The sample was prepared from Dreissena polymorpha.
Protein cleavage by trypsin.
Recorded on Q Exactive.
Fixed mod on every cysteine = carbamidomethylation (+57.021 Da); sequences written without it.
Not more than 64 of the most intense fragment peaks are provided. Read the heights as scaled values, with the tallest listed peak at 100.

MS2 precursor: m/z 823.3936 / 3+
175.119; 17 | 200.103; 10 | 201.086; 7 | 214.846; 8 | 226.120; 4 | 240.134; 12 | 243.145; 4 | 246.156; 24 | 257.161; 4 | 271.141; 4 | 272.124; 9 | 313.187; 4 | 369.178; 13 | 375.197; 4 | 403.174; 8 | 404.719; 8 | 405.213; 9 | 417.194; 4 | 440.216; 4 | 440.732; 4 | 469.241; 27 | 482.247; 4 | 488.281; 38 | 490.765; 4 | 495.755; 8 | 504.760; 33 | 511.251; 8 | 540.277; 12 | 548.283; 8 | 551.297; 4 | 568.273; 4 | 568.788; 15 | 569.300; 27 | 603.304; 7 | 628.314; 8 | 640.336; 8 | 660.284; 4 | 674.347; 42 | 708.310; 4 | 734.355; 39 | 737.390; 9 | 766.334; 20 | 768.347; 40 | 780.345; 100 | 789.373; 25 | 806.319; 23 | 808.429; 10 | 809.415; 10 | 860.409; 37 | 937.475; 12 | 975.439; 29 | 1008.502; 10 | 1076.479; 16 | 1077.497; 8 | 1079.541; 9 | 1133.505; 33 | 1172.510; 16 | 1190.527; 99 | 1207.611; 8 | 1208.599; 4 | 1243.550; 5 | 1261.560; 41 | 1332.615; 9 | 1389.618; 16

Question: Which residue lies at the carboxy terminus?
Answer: Arginine, written R.

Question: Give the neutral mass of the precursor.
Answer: Subtract 1.00728 from the m/z and multiply the result by 3: 2467.159 Da.

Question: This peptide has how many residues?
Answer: Its length is 27 residues.

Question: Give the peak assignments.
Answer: y1 at 175.119; y2 at 246.156; y3 at 375.197; y4 at 488.281; y5 at 603.304; y6 at 674.347; y7 at 789.373; y8 at 860.409; y9 at 975.439; y10 at 1076.479; y11 at 1133.505; y12 at 1190.527; y13 at 1261.560; y14 at 1332.615; y15 at 1389.618; b3 at 226.120; b6 at 569.300; b8 at 737.390; b9 at 808.429; b9++ at 404.719; b10 at 937.475; b10++ at 469.241; b11 at 1008.502; b11++ at 504.760; b12 at 1079.541; b12++ at 540.277; b13++ at 568.788; b14 at 1207.611; y12-H2O at 1172.510; y13-H2O at 1243.550; b6-H2O at 551.297; b11-H2O++ at 495.755; int AAG at 200.103; int AE at 201.086; int PAA at 240.134; int KQ at 257.161; int AAGA at 271.141; int AAE at 272.124; int PSK at 313.187; int PAAE at 369.178; int PAAEA at 440.216; int PAAEAA at 511.251

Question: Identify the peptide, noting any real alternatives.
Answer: AGPSKQPAAEAAGAAGGTDADADLEAR - 0.99

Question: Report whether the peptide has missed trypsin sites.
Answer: Yes, 1: after K5.

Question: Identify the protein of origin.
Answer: Charged multivesicular body protein 2a (DPMN_034033, A0A9D4RLJ9), residues 194 to 220.

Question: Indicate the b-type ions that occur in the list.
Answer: b3, b6, b8, b9, b10, b11, b12, b13 and b14.

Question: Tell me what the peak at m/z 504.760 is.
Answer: What appears at m/z 504.760 is b11++, namely the first 11 residues (AGPSKQPAAEA), charge 2+.